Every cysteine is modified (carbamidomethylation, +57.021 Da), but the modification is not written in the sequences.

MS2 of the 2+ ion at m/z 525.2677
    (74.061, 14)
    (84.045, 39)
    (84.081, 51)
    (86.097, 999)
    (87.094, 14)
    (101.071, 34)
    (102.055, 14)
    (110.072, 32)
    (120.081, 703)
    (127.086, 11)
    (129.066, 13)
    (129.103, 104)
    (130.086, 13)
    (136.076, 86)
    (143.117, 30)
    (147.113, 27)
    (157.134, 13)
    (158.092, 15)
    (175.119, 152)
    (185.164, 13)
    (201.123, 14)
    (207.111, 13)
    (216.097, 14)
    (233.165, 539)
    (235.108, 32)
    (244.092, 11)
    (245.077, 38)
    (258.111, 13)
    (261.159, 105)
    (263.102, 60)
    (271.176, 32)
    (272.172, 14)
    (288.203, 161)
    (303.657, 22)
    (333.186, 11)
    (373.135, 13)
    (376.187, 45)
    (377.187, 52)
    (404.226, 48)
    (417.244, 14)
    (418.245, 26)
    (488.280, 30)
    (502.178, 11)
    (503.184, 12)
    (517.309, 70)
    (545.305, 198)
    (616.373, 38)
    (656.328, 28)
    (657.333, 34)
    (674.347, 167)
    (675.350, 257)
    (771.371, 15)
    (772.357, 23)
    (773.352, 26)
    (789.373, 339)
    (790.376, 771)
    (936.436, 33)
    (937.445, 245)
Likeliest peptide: LFDEGAEIR
Assignment confidence: 99%
Chemical formula: C46H72N12O16 | Calculated monoisotopic mass: 1048.5189 Da | Precursor error: +1.8 ppm | Intensity explained: 64% | Cleavages seen: 8 of 8 | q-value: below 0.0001 | Precursor neutral mass: 1048.521 Da
Fragment annotation:
| m/z | ion |
|---|---|
| 175.119 | y(1) |
| 288.203 | y(2) |
| 417.244 | y(3) |
| 488.280 | y(4) |
| 545.305 | y(5) |
| 674.347 | y(6) |
| 789.373 | y(7) |
| 936.436 | y(8) |
| 261.159 | b(2) |
| 376.187 | b(3) |
| 158.092 | y(1)-17 |
| 271.176 | y(2)-17 |
| 656.328 | y(6)-18 |
| 771.371 | y(7)-18 |
| 233.165 | a(2) |
| 101.071 | GA-28 internal |
| 129.066 | GA internal |
| 235.108 | FD-28 internal |
| 245.077 | DE internal |
| 258.111 | EGA internal |
| 263.102 | FD internal |
| 373.135 | DEGA internal |
| 84.045 | imm(E-18) |
| 86.097 | imm(L/I) |
| 102.055 | imm(E) |
| 120.081 | imm(F) |

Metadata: This sample is of Burkholderia sp. H5.7(2011) origin. Sample conditions: strain: SRS-46; genome: SAMN08567954; material: cells; treatment: uranyl nitrate; dose: 1000 µM uranium; time: 1 day; medium: 4 M medium with 0.04% yeast extract. The proteins underwent trypsin digestion. Instrument = Q Exactive.